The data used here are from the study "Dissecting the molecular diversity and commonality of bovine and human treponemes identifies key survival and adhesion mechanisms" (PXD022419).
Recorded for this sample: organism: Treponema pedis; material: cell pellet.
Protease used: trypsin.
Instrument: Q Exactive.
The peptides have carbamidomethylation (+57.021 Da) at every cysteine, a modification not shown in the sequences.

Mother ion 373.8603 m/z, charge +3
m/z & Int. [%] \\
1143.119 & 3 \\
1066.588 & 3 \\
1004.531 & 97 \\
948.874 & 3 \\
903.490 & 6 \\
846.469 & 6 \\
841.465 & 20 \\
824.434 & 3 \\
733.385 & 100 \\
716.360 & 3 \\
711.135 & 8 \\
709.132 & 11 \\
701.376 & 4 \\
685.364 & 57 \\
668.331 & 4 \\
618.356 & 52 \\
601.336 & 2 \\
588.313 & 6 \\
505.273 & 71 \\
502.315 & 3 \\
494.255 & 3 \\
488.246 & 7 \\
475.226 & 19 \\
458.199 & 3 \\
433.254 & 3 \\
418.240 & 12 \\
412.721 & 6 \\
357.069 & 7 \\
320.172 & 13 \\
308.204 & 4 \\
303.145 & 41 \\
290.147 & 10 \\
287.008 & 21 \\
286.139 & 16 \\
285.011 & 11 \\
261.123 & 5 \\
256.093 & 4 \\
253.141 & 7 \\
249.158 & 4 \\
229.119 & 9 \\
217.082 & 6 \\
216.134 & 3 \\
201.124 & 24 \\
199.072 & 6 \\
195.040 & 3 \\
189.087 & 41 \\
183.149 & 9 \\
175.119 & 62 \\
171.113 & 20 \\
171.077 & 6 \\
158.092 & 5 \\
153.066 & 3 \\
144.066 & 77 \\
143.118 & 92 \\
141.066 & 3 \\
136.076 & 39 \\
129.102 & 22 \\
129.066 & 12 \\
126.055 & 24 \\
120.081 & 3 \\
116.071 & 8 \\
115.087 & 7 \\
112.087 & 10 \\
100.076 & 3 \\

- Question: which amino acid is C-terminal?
  Arginine, symbol R.

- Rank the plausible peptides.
  DTGIDLSKDR
Chance of being right: 99%
Also possible: none close

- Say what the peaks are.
  112.087 imm. R-NH3, 143.118 internal GI-CO, 158.092 y1-NH3, 171.113 internal GI, 175.119 y1, 189.087 a2, 199.072 b2-H2O, 201.124 internal LS, 216.134 internal SK, 217.082 b2, 229.119 internal ID, 253.141 y4 2+, 256.093 b3-H2O, 286.139 internal GID, 290.147 y2, 418.240 y3, 488.246 y4-NH3, 494.255 y9-NH3 2+, 505.273 y4, 601.336 y5-NH3, 618.356 y5, 716.360 y6-NH3, 733.385 y6, 846.469 y7, 903.490 y8, 1004.531 y9

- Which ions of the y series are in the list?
  y1, y2, y3, y4, y5, y6, y7, y8 and y9.

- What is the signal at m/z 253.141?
  Assignment for m/z 253.141: y4 2+, i.e. the last 4 residues (SKDR), charge 2+.

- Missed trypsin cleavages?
  The number of missed sites is 1: after K8.